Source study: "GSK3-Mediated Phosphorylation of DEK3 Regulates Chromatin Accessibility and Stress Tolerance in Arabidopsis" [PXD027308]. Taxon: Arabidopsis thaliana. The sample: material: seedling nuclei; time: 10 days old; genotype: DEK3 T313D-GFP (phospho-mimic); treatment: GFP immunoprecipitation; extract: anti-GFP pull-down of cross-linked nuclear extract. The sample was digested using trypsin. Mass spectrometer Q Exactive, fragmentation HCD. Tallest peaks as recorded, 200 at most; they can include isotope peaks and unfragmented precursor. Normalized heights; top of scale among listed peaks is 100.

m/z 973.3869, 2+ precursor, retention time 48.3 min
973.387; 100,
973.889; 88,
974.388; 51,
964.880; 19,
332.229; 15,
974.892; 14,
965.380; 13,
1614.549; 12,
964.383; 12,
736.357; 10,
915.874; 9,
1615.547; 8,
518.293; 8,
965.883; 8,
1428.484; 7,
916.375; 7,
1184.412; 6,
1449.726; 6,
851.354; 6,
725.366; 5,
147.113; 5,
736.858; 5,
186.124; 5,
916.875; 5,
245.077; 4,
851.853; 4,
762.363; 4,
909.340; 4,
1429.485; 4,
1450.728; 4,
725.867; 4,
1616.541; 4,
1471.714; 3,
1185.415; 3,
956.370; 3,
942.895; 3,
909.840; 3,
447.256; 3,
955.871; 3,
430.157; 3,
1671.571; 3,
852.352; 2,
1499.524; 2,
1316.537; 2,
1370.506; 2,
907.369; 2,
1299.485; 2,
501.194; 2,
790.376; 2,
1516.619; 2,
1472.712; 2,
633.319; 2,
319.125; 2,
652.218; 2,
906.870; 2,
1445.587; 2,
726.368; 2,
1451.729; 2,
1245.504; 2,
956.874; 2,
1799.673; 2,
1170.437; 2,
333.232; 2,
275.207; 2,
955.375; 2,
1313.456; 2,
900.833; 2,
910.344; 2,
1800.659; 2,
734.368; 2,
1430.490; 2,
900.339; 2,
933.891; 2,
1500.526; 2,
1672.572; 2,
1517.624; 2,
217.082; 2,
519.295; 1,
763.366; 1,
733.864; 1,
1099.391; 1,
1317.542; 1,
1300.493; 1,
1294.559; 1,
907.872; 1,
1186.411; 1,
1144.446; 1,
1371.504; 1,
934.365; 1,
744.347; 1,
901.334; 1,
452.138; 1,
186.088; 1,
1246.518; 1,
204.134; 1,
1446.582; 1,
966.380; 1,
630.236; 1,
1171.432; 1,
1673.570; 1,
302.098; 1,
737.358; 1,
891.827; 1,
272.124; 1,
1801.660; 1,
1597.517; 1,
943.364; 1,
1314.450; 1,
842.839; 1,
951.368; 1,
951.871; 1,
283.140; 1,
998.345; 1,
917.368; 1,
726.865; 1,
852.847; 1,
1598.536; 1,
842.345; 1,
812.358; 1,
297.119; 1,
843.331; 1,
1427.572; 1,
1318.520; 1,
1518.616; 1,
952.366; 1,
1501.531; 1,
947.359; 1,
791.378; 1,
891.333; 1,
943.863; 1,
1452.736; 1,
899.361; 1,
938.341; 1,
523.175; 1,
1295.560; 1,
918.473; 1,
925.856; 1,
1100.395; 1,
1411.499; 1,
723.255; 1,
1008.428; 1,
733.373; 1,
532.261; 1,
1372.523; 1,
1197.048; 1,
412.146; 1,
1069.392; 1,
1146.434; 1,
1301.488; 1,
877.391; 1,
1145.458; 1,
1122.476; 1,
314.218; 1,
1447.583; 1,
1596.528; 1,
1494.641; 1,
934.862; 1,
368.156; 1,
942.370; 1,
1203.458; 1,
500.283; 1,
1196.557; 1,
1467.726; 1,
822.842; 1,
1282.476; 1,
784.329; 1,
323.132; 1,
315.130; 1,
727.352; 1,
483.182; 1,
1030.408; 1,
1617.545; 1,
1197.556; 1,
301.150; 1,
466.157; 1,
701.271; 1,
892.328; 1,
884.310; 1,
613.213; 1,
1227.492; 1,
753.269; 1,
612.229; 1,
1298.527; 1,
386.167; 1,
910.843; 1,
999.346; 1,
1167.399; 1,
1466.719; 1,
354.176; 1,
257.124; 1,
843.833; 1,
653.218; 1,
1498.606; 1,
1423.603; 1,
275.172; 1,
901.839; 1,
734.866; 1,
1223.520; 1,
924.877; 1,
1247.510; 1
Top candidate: DEGQAEATNMDEDADGKK, carrying a sodium ion in place of a proton (+21.982 Da) at an undetermined site
Assignment confidence: 0.90
Assigned peaks:
147.113 y1
186.088 internal-GQ
186.124 internal-GK
217.082 a2
245.077 b2
257.124 internal-GQA
275.207 y2
297.119 internal-EGQ-H2O
301.150 internal-DGK
302.098 b3
314.218 y3-H2O
315.130 internal-EGQ
332.229 y3
333.232 y3 iso1
386.167 internal-EGQA
412.146 b4-H2O
430.157 b4
447.256 y4
483.182 b5-H2O
500.283 y5-H2O
501.194 b5
518.293 y5
519.295 y5 iso1
633.319 y6
652.218 b6
653.218 b6 iso1
723.255 b7
744.347 y7-H2O
762.363 y7
763.366 y7 iso1
822.842 y15++
842.345 y16-H2O++
842.839 y16-H2O++ iso1
851.354 y16++
851.853 y16++ iso1
852.352 y16++ iso2
852.847 y16++ iso3
877.391 y8
891.333 b17-H2O++
891.827 b17-NH3++
892.328 b17-NH3++ iso1
900.339 b17++
900.833 b17++ iso1
901.334 b17++ iso2
901.839 b17++ iso3
906.870 y17-H2O++
907.369 y17-H2O++ iso1
907.872 y17-H2O++ iso2
915.874 y17++
916.375 y17++ iso1
916.875 y17++ iso2
917.368 y17++ iso3
938.341 b9
964.383 p-H2O++
964.880 p-NH3++
965.380 p-NH3++ iso1
965.883 p-NH3++ iso2
966.380 p-NH3++ iso3
973.387 p++
973.889 p++ iso1
974.388 p++ iso2
974.892 p++ iso3
1008.428 y9
1069.392 b10
1122.476 y10
1184.412 b11
1185.415 b11 iso1
1186.411 b11 iso2
1223.520 y11
1294.559 y12
1295.560 y12 iso1
1313.456 b12
1314.450 b12 iso1
1427.572 y13-H2O
1428.484 b13
1429.485 b13 iso1
1430.490 b13 iso2
1445.587 y13
1446.582 y13 iso1
1447.583 y13 iso2
1498.606 y14-H2O
1499.524 b14
1500.526 b14 iso1
1501.531 b14 iso2
1516.619 y14
1517.624 y14 iso1
1518.616 y14 iso2
1596.528 b15-H2O
1597.517 b15-NH3
1614.549 b15
1615.547 b15 iso1
1616.541 b15 iso2
1617.545 b15 iso3
1671.571 b16
1672.572 b16 iso1
1673.570 b16 iso2
1799.673 b17